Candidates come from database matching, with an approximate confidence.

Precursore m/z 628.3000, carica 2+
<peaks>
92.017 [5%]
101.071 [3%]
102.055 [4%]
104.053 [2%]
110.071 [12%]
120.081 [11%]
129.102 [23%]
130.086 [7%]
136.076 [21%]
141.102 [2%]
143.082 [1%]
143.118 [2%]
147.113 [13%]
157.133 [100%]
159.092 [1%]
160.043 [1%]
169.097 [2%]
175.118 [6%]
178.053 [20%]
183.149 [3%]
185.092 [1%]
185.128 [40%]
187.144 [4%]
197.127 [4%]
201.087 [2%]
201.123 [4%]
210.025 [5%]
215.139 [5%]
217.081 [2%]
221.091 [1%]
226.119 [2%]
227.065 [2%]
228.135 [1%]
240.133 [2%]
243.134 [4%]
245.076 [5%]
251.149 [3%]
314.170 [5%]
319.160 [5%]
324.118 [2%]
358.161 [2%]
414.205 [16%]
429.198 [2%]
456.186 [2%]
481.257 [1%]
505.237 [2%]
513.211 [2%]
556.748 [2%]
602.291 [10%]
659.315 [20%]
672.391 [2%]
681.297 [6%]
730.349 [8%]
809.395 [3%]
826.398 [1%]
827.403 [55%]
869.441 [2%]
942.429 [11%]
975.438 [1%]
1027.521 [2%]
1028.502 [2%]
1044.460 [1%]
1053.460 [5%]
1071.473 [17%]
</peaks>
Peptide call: ALEDPAGPWGDK
Probability correct: 0.99
Modified residues: none
Calculated mass: 1254.5881 Da
Precursor mass error: -2.1 ppm
Share of listed intensity explained: 73%
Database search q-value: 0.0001
Measured neutral mass: 1254.585 Da
Residues the ladder does not order: A1-L2, G10-D11
Peak assignments:
<peaks>
92.017 [5%] [none]
101.071 [3%] [none]
102.055 [4%] [immonium E]
104.053 [2%] [none]
110.071 [12%] [none]
120.081 [11%] [none]
129.102 [23%] [y1-18]
130.086 [7%] [y1-17]
136.076 [21%] [none]
141.102 [2%] [internal-PA-28]
143.082 [1%] [none]
143.118 [2%] [none]
147.113 [13%] [y1]
157.133 [100%] [a2]
159.092 [1%] [immonium W]
160.043 [1%] [none]
169.097 [2%] [internal-PA]
175.118 [6%] [none]
178.053 [20%] [none]
183.149 [3%] [none]
185.092 [1%] [none]
185.128 [40%] [b2]
187.144 [4%] [none]
197.127 [4%] [none]
201.087 [2%] [none]
201.123 [4%] [none]
210.025 [5%] [none]
215.139 [5%] [internal-LE-28]
217.081 [2%] [internal-ED-28]
221.091 [1%] [none]
226.119 [2%] [internal-PAG]
227.065 [2%] [internal-ED-18]
228.135 [1%] [none]
240.133 [2%] [none]
243.134 [4%] [internal-LE]
245.076 [5%] [internal-ED]
251.149 [3%] [none]
314.170 [5%] [b3]
319.160 [5%] [y3]
324.118 [2%] [none]
358.161 [2%] [internal-LED]
414.205 [16%] [y8^2]
429.198 [2%] [b4]
456.186 [2%] [internal-PWGD]
481.257 [1%] [none]
505.237 [2%] [y4]
513.211 [2%] [none]
556.748 [2%] [none]
602.291 [10%] [y5]
659.315 [20%] [y6]
672.391 [2%] [none]
681.297 [6%] [none]
730.349 [8%] [y7]
809.395 [3%] [y8-18]
826.398 [1%] [none]
827.403 [55%] [y8]
869.441 [2%] [none]
942.429 [11%] [y9]
975.438 [1%] [none]
1027.521 [2%] [none]
1028.502 [2%] [none]
1044.460 [1%] [none]
1053.460 [5%] [y10-18]
1071.473 [17%] [y10]
</peaks>

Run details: The digestion used trypsin. Source instrument: Q Exactive HF.